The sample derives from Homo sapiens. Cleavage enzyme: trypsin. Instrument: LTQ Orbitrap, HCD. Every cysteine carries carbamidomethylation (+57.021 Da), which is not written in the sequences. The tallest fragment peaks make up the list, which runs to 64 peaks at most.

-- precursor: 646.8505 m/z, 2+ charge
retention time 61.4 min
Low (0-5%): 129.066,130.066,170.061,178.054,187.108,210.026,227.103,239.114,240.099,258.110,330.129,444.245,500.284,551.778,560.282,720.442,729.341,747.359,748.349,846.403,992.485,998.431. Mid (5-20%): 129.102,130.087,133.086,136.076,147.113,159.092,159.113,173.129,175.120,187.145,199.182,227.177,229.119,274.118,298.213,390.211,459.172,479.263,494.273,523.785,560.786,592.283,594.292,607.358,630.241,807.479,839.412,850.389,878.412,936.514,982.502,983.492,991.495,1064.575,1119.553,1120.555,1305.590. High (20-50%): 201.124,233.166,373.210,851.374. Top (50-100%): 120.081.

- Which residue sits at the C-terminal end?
  Arginine (R)

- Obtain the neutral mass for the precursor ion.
  In daltons, 1291.686, from (m/z − 1.00728) × 2.

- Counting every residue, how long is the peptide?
  Length: 11 residues.

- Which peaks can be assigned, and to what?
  {"F immonium": 120.081, "y_1": 175.120, "a_2": 201.124, "b_2": 229.119, "y_4": 494.273, "y_9-H2O++": 523.785, "y_5": 607.358, "y_6": 720.442, "y_7": 807.479, "y_8": 936.514, "y_9": 1064.575}

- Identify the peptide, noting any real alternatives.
  VEQESLLTAFR (0.99)

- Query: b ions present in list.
  b2.

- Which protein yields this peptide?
  Ataxin-10 (ATXN10, Q9UBB4), residues 123 to 133.

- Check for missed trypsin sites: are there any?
  The peptide contains none.